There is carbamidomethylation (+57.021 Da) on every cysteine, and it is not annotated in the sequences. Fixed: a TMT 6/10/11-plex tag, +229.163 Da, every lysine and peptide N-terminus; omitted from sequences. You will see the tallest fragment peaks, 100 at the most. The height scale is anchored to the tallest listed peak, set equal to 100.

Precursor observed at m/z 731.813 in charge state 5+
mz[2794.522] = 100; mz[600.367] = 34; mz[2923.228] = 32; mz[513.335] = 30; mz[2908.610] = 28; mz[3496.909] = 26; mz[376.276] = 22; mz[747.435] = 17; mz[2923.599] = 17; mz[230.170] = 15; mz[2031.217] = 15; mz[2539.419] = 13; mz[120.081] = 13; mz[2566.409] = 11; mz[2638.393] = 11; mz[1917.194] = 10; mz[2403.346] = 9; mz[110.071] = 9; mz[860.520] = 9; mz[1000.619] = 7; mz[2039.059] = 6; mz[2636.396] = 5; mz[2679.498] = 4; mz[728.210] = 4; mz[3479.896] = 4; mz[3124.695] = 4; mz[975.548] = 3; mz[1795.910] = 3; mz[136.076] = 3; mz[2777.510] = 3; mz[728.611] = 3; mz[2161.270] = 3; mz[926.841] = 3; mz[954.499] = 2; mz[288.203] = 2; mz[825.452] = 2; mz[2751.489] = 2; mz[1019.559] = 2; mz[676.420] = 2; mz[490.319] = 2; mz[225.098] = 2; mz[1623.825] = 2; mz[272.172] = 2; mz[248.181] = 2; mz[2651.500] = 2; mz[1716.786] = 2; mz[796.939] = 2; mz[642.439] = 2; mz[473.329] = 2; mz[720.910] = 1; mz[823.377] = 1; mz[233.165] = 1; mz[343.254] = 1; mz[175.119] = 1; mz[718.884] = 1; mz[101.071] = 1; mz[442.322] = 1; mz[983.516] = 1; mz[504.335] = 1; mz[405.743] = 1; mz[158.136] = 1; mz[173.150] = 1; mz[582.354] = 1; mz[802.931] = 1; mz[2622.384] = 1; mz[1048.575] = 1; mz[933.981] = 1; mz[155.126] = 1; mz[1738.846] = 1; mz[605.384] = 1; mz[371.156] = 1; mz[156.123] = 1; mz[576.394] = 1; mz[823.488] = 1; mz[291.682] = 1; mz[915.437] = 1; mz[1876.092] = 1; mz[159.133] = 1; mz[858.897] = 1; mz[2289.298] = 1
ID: IQKGDSKKDDEENYLDLFSHK
Probability correct: 99%
PTMs: only the fixed ones
Molecular formula: C149[13C]20H269N34[15N]5O49
Monoisotopic mass: 3654.0279 Da
Explained intensity: 43%
Backbone bonds with an ion: 11 of 20
From protein: KH domain-containing, RNA-binding, signal transduction-associated protein 1 (KHDRBS1, Q07666)
Taxon: Homo sapiens
Observed mass: 3654.029 Da
Order taken from the database: Q2-D5, S6-D9, E12-L15
Peaks accounted for:
  376.276 y1 +K
  513.335 y2 +H
  600.367 y3 +S
  747.435 y4 +F
  860.520 y5 +L
  975.548 y6 +D
  1623.825 y11
  1738.846 y12 +D
  343.254 b1 +I
  1000.619 b5
  1917.194 b9
  2161.270 b11 +DE
  2908.610 b17
  582.354 y3-H2O
  291.682 y3-H2O(2+)
  2638.393 y16-NH3
  2777.510 b16-H2O
  3124.695 b19-H2O
  728.210 precursor-H2O(5+)
  101.071 immonium Q
  110.071 immonium H
  120.081 immonium F
  136.076 immonium Y
  230.170 tag ion

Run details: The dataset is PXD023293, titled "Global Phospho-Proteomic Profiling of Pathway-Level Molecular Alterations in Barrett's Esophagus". In terms of species, the sample is from Homo sapiens. Recorded for this sample: material: esophageal biopsy; multiplexed: Barrett's esophagus, paired adjacent normal and non-Barrett's control biopsies. Enzyme: trypsin. Note that the instrument was Q Exactive HF-X. Fragment peaks have been charge-reduced to 1+ wherever their charge could be determined.